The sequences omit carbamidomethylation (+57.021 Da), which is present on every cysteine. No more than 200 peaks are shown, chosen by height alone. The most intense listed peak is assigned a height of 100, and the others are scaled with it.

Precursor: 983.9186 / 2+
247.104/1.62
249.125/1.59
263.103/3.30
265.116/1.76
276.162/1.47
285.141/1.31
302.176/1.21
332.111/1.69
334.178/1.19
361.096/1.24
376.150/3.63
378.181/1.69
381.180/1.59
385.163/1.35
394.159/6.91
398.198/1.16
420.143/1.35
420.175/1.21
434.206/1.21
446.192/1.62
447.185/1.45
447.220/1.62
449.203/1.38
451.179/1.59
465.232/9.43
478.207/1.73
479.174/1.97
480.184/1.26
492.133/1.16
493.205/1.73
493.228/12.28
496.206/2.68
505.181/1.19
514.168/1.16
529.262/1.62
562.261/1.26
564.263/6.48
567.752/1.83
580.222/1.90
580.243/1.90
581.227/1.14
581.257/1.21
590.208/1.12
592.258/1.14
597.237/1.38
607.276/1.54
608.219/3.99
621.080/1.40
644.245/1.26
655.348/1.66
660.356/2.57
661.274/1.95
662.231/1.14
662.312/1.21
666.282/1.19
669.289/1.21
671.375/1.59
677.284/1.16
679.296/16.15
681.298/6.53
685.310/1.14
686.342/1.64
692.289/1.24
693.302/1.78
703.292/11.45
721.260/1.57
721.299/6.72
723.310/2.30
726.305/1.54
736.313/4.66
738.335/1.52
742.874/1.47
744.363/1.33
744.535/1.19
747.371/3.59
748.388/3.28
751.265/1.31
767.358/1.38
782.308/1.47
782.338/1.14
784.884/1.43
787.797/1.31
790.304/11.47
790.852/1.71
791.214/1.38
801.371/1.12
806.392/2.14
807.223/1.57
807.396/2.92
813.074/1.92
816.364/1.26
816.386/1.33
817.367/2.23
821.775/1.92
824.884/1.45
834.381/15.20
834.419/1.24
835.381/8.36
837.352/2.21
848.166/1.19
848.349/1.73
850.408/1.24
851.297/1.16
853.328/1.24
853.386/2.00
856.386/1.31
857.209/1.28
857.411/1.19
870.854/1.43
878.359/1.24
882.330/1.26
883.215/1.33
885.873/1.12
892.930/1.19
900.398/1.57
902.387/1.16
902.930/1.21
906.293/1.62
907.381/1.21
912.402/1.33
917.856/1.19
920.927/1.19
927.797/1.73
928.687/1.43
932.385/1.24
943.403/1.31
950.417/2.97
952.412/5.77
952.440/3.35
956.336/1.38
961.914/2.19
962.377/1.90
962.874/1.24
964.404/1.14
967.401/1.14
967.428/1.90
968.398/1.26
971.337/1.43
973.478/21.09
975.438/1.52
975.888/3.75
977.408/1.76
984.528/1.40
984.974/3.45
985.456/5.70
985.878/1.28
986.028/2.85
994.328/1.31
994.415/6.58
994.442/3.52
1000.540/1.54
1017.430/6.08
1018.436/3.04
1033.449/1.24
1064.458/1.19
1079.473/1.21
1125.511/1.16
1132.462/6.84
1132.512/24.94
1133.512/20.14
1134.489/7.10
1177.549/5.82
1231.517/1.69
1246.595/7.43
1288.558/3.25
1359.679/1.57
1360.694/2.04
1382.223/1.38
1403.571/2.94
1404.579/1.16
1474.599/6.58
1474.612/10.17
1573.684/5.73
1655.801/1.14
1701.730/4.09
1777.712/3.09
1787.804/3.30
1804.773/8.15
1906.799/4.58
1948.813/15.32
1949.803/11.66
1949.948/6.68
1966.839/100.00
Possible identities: {"YTEVADGVDNIFM[+15.9949]DSM[+15.9949]K": "99%"}
Mods: oxidation on M13 and oxidation on M16 | Chemical formula: C83H127N19O32S2 | Monoisotopic mass: 1965.8336 Da | Mass error: -5.6 ppm | Explained intensity: 37% | Precursor neutral mass: 1965.823 Da | Order taken from the database: F12-M13, S15-K17
Annotation: precursor at 1966.839, b6 at 679.296, b4 at 493.228, y6 at 790.304, y13 at 1474.612, a4 at 465.232, b3 at 394.159, y9 at 1132.462, b5 at 564.263, y8 at 1017.430, b11 at 1177.549, y14 at 1573.684, b7 at 736.313, b3-18 at 376.150, y11 at 1288.558, y8 M+1 at 1018.436, b9 at 950.417, y12 at 1403.571, y4 at 496.206, b8-18 at 817.367, y4-17 at 479.174, b6-18 at 661.274, b2 at 265.116, y10 at 1231.517, b2-18 at 247.104, y3 at 381.180, y10-18^2 at 607.276, y6-64 at 726.305, b9-18 at 932.385, b10 at 1064.458, y16^2 at 902.387, y12 M+1 at 1404.579
Apparently also in the isolation window: SEDFELICPESPDTTVK (2+, m/z 983.95): b5 at 608.219, y6 at 660.356, b6 at 721.299, b7 at 834.381, y9 at 973.478, b8 at 994.415, y10 at 1133.512, y11 at 1246.595, y12 at 1359.679

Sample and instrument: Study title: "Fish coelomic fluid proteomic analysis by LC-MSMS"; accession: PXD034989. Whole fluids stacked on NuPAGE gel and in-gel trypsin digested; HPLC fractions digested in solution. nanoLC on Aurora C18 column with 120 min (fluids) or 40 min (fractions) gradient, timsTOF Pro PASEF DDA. Enzyme used for proteolysis: trypsin. The spectra were recorded on timsTOF Pro.